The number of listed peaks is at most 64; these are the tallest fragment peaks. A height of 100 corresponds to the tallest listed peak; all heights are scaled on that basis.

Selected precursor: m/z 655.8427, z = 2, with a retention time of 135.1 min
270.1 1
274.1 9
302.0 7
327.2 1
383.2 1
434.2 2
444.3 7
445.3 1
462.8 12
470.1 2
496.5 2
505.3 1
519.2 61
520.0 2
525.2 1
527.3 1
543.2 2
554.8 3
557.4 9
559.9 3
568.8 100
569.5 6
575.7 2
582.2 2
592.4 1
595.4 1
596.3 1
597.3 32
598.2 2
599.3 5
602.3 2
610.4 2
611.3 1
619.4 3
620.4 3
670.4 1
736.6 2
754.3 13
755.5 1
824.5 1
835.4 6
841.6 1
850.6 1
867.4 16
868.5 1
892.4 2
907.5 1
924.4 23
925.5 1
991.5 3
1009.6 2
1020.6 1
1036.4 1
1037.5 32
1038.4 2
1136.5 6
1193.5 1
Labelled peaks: y5 = 444.3, y6 +I = 557.4, y11 = 1009.6, b2 +(+26)-DC(cam) = 302.0, b4 +PA = 470.1, b7 +GNI = 754.3, b8 +I = 867.4, b9 +G = 924.4, b10 +L = 1037.5, b11 +V = 1136.5, y11-H2O = 991.5, a2 or y3 = 274.1, y5 13C = 445.3, b8 13C = 868.5, b9 13C = 925.5, b10 13C = 1038.4
Best hit: (+26)-DC(cam)PAGNIIGLVGV - 80%
Observed mass: 1309.671 Da

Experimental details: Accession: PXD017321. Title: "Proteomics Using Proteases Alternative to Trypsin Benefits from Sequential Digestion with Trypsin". Organism(s): Schizosaccharomyces pombe OY26. Experimental condition: strain: oy26; material: whole cell lysate; extract: in-gel digest with AspN. The digestion used Asp-N. Peptides were fragmented with CID and the spectra were recorded on LTQ Orbitrap Elite. Expect fragment mass errors of up to 0.5 m/z.